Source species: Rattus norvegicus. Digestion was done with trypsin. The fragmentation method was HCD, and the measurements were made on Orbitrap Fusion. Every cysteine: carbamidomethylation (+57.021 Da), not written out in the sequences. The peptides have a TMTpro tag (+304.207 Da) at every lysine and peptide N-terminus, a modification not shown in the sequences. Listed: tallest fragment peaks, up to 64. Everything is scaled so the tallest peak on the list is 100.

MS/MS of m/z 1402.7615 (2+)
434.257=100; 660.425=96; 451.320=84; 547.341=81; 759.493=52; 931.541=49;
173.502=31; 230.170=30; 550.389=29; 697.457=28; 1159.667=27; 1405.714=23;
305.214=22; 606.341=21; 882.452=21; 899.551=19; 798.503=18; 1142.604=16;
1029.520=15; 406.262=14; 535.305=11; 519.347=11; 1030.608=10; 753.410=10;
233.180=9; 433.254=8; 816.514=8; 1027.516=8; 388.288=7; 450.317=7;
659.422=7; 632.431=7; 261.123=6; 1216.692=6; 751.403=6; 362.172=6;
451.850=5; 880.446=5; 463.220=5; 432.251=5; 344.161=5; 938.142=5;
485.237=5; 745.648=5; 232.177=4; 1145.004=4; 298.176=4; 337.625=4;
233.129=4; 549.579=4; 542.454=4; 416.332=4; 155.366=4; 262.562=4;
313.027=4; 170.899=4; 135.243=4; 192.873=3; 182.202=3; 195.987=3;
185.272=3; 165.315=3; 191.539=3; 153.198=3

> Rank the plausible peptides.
{"EILVGDVGQTVDDPYTTFVK": "99%"}

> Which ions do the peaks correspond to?
434.257 [b1], 660.425 [b3], 451.320 [y1], 547.341 [b2], 759.493 [b4], 931.541 [b6], 550.389 [y2], 697.457 [y3], 1159.667 [y7], 305.214 [whole tag], 899.551 [y5], 798.503 [y4], 406.262 [a1], 519.347 [a2], 1030.608 [b7], 816.514 [b5], 632.431 [a3], 261.123 [internal PY], 362.172 [internal PYT], 463.220 [internal PYTT], 344.161 [internal PYT-H2O], 233.129 [internal PY-CO]

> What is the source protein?
Cofilin-1 (Cfl1, P45592), residues 54 to 73 (other genes whose proteins hold it: 1).

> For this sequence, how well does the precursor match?
The computed m/z is 1402.7643; the error is therefore -2.0 ppm.

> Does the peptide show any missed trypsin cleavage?
Zero.

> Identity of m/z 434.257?
For m/z 434.257, the assignment is b1: the first residue (E), charge 1+.